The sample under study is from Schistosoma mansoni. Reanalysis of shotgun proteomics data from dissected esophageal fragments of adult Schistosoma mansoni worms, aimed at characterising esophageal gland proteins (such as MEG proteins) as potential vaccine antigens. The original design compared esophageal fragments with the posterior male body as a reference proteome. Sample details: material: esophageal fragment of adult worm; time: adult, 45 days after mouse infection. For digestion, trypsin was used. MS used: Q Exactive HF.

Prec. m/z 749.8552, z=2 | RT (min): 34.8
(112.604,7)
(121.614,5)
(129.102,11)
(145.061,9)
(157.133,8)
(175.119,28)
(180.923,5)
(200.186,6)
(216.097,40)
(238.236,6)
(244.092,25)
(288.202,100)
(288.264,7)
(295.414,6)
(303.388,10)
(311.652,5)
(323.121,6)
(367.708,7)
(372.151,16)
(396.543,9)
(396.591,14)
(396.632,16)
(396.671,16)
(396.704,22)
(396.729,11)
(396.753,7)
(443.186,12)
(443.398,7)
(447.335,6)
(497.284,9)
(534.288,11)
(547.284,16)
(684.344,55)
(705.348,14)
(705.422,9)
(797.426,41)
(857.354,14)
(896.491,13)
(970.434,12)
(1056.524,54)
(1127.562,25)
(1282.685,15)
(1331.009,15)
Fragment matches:
| m/z | ion |
|---|---|
| 175.119 | y_1+ +R |
| 288.202 | y_2+ +L |
| 547.284 | y_5+ +GSD |
| 684.344 | y_6+ +H |
| 797.426 | y_7+ +I |
| 896.491 | y_8+ +V |
| 1056.524 | y_9+ +C[Carbamidomethyl] |
| 1127.562 | y_10+ +A |
| 244.092 | b_2+ +[Carbamidomethyl]-DA |
| 372.151 | b_3+ +Q |
| 443.186 | b_4+ +A |
| 145.061 | a_1+ |
| 216.097 | a_2+ |
Sequence: [Carbamidomethyl]-DAQAC[Carbamidomethyl]VIHGSDLR (60%); or D[Carbamidomethyl]AQAC[Carbamidomethyl]VIHGSDLR (5%); or none of these (35%)
Localization is not certain.
Observed mass: 1497.696 Da